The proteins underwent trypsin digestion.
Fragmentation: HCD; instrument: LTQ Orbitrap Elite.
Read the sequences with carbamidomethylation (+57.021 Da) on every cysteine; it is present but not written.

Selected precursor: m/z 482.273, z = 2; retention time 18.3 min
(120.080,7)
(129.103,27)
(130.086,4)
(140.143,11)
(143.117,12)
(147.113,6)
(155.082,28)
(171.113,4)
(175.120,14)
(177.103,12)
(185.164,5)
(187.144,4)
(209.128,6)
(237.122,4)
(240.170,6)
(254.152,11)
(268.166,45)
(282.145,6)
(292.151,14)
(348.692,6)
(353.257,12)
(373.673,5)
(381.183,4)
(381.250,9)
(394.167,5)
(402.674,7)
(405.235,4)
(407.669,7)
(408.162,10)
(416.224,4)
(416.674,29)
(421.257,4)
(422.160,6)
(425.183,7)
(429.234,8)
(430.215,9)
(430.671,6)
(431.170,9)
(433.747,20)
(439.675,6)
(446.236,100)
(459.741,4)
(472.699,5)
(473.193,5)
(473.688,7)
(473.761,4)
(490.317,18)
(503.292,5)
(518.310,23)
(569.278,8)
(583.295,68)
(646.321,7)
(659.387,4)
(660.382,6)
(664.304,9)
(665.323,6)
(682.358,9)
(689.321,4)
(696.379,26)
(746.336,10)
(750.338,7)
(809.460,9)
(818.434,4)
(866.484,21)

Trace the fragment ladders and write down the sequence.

Precursor m/z 482.273 at 2+ works out to 962.531 Da neutral mass.

y ions read from the C-terminal end; the starting point is water plus a proton (19.018):
y1 175.120: +156.102 = R
y ion 446.236: +271.116 = tentatively D + R, order unknown
y ion 583.295: +137.059 = H
y ion 696.379: +113.084 = L/I
y ion 809.460: +113.081 = L/I
y ion 866.484: +57.024 = G
Whole peptide (MH+) minus the last y ion: 97.05 = P

b ladder, read from the N-terminal end, beginning with a proton (1.007):
b2 155.082: +154.075 = tentatively G + P, order unknown
b3 268.166: +113.084 = L/I
b4 381.250: +113.084 = L/I
b5 518.310: +137.060 = H

Sequence with mass gaps: PGLLH{271.116}R. I and L are not distinguished.

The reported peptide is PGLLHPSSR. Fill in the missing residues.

Gap 271.116 -> PSS (271.117)
Peptide mass: 962.530 Da (calculated).

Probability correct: 99%
Peak labels:
- internal-GL-CO, 143.117
- b2, 155.082
- internal-GL, 171.113
- y1, 175.120
- a3, 240.170
- b3, 268.166
- y5++, 292.151
- y6++, 348.692
- a4, 353.257
- b4, 381.250
- y7++, 405.235
- internal-GLLH, 421.257
- y8++, 433.747
- y4, 446.236
- p-NH3++, 473.761
- a5, 490.317
- b5, 518.310
- y5, 583.295
- y6, 696.379
- y7, 809.460
- y8, 866.484